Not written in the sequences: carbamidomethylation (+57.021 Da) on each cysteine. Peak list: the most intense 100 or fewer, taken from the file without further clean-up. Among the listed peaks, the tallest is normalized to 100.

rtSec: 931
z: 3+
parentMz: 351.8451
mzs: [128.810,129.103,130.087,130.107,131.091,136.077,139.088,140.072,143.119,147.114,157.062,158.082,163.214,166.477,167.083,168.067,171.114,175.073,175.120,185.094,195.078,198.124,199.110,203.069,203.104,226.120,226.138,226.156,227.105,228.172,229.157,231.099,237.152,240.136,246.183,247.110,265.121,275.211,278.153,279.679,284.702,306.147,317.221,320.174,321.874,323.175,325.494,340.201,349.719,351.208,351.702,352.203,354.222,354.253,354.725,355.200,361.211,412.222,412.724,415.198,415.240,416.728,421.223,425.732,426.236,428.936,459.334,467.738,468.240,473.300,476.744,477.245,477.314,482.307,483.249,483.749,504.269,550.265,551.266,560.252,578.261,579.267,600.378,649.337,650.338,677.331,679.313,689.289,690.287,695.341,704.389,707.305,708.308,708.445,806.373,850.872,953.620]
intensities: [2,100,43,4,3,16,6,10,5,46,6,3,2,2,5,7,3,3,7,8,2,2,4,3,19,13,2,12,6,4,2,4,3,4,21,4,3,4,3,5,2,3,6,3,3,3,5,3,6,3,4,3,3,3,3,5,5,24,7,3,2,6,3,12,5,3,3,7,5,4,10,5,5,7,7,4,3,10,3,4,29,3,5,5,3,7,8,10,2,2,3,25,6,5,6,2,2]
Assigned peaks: 129.103: y1-H2O; 130.087: y1-NH3; 130.107: y1-H2O isotope; 131.091: y1-NH3 isotope; 136.077: Y immonium; 147.114: y1; 203.104: a2; 228.172: y2-H2O; 229.157: y2-NH3; 231.099: b2; 246.183: y2; 412.222: y6++; 412.724: y6++ isotope; 415.198: internal REE; 467.738: y7-H2O++; 468.240: y7-H2O++ isotope; 476.744: y7++; 477.245: y7++ isotope; 504.269: y4; 550.265: b4; 551.266: b4 isotope; 578.261: internal EYRE; 579.267: internal EYRE isotope; 679.313: b5
Candidate: TEYREEVK
Estimated probability: 98%
Could also be: -
Mods: none | Protein: Talin-1 isoform X1 (LOC113499982, A0A7E5W6Y1) | Taxon: Trichoplusia ni | Residues whose order the peaks leave open: Y3-R4

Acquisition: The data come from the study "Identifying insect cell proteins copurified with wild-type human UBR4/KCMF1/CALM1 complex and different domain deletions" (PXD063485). Organism: Trichoplusia ni. Proteins were proteolysed with trypsin. Fragment spectra were generated by HCD and measured on Orbitrap Exploris 480.